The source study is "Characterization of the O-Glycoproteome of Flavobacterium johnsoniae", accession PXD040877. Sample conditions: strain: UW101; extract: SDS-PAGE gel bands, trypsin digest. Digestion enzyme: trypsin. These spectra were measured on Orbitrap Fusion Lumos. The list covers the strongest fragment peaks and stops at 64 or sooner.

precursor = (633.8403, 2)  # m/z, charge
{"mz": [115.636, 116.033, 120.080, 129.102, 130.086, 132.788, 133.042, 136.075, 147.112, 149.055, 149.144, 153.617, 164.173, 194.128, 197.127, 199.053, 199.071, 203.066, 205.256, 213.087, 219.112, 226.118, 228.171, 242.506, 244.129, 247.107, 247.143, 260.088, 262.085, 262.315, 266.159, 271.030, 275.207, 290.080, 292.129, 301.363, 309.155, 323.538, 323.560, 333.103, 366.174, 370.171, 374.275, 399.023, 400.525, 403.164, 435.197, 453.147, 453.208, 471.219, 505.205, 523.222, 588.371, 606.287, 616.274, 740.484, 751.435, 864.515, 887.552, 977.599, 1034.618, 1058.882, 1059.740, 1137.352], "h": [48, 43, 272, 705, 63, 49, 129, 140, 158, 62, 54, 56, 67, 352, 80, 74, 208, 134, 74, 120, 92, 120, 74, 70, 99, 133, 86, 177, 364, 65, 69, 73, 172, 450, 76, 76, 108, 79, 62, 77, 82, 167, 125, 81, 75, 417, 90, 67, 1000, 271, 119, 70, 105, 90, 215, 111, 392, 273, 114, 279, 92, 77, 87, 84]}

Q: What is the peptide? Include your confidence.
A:
- C[+57.0215]ELLYVDVKK, 0.99

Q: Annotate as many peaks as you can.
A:
  129.102 y1-H2O
  130.086 y1-NH3
  133.042 a1
  136.075 immonium Y
  147.112 y1
  262.085 a2
  275.207 y2
  290.080 b2
  374.275 y3
  403.164 b3
  588.371 y5
  751.435 y6
  864.515 y7
  977.599 y8